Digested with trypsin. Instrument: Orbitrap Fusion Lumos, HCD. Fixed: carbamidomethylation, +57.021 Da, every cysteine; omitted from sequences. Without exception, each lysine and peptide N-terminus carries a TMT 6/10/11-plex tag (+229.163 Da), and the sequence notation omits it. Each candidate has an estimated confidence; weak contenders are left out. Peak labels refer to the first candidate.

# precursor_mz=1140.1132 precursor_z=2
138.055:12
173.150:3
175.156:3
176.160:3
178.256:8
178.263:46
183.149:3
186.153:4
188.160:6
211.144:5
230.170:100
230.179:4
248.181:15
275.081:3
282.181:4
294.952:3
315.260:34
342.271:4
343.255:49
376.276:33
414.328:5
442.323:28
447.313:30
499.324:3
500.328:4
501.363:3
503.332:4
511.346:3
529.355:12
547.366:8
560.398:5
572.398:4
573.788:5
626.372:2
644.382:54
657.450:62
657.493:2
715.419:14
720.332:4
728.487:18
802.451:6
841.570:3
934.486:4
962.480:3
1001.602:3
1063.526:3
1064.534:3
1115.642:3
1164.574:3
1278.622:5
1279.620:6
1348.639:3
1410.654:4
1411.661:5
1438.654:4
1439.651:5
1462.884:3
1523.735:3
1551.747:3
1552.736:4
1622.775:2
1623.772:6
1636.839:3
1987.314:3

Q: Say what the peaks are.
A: internal-PL-CO 183.15 | internal-PL 211.14 | tag ion 230.17 | internal-LAP 282.18 | a1 315.26 | b1 343.26 | y1 376.28 | a2 414.33 | b2 442.32 | y2 447.31 | a3 501.36 | b3-H2O 511.35 | b3 529.36 | y3 560.40 | b4-NH3 626.37 | y4 657.45 | y5 728.49 | y6 841.57 | y7 1001.60 | b10 1278.62 | b10 isotope 1279.62 | a11 1410.65 | a11 isotope 1411.66 | b11 1438.65 | b11 isotope 1439.65 | a12 1523.74 | b12 1551.75 | b13 1622.78 | y13 1636.84

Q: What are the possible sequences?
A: IVSNASCTTDCLAPLAK
Assignment confidence: very strong